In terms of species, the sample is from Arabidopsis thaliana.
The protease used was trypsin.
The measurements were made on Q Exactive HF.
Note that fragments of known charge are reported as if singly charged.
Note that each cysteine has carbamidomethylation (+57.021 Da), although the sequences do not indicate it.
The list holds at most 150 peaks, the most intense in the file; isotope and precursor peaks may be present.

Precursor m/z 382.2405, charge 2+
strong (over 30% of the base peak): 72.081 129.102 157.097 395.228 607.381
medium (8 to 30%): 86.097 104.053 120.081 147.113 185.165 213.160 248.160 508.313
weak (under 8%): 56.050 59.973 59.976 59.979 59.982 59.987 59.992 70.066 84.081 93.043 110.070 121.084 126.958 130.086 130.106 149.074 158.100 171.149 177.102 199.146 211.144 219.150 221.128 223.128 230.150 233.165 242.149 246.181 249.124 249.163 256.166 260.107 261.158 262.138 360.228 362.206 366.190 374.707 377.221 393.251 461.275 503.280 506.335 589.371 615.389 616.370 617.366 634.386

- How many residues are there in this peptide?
  7 residues long.

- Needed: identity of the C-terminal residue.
  Lysine (K).

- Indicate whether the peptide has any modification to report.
  Nope.

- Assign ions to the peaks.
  [(72.081, "immonium V"), (84.081, "immonium K-NH3"), (86.097, "immonium L/I"), (120.081, "immonium F"), (121.084, "immonium F isotope"), (129.102, "a2+"), (130.086, "y1-NH3+"), (130.106, "a2+ isotope"), (147.113, "y1+"), (157.097, "b2+"), (158.100, "b2+ isotope"), (171.149, "internal-VV-CO"), (185.165, "internal-VI-CO"), (199.146, "internal-VV"), (213.160, "internal-VI"), (221.128, "internal-FT-CO"), (230.150, "y2-H2O+"), (233.165, "internal-IF-CO"), (248.160, "y2+"), (249.124, "internal-FT"), (249.163, "y2+ isotope"), (256.166, "b3+"), (261.158, "internal-IF"), (360.228, "internal-VIF"), (362.206, "internal-IFT"), (377.221, "y3-H2O+"), (395.228, "y3+"), (461.275, "internal-VIFT"), (508.313, "y4+"), (589.371, "y5-H2O+"), (607.381, "y5+"), (617.366, "b6+")]

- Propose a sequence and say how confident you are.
  GVVIFTK, 0.99

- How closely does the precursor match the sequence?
  The error is +3.2 ppm relative to the theoretical m/z of 382.2393.

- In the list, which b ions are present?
  b2, b3 and b6.

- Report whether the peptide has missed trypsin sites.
  None present.